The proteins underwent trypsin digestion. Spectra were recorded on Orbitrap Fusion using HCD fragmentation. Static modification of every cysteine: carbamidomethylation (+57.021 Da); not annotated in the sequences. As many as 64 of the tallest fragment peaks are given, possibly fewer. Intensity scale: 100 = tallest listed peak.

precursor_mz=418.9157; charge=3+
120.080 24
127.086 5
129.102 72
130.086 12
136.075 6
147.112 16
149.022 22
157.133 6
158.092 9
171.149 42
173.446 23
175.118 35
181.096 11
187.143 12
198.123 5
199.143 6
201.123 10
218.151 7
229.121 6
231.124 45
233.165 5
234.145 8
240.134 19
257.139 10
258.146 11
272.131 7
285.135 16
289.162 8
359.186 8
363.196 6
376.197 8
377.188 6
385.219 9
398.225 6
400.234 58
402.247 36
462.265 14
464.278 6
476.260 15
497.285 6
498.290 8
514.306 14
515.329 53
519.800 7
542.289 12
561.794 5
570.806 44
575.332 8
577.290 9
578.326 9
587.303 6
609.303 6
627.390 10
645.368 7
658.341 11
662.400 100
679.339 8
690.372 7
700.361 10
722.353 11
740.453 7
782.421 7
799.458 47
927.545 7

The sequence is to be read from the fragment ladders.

At charge 3+, a precursor m/z of 418.9157 gives a neutral mass of 1253.725 Da.

We read the y series from the C-terminus, starting from water plus a proton (19.018):
y1 175.118: +156.100 = R
y2 289.162: +114.044 = N
y3 402.247: +113.085 = L/I
y4 515.329: +113.082 = L/I
y5 662.400: +147.071 = F
y6 799.458: +137.058 = H
y7 927.545: +128.087 = K
Beyond the last y ion, up to the whole peptide (MH+): 327.19 = an unassigned stretch

So far the sequence reads <327.19>KHFLLNR, with masses in place of the unread parts. L stands for leucine or isoleucine, which have the same mass.

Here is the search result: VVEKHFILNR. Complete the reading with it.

The gap of 327.19 is VVE, calculated 327.179.
Total: 1253.724 Da calculated, 1253.725 Da from the precursor.

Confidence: 0.99
Annotated peaks: 175.118: y1, 289.162: y2, 402.247: y3, 515.329: y4, 662.400: y5, 799.458: y6, 400.234: y6++, 927.545: y7, 464.278: y7++, 578.326: y9++, 199.143: b2, 158.092: y1-NH3, 272.131: y2-NH3, 385.219: y3-NH3, 645.368: y5-NH3, 782.421: y6-NH3, 519.800: y8-H2O++, 575.332: b5-H2O, 171.149: a2, 240.134: internal EK-H2O, 257.139: internal HF-CO, 258.146: internal EK, 285.135: internal HF, 120.080: immonium F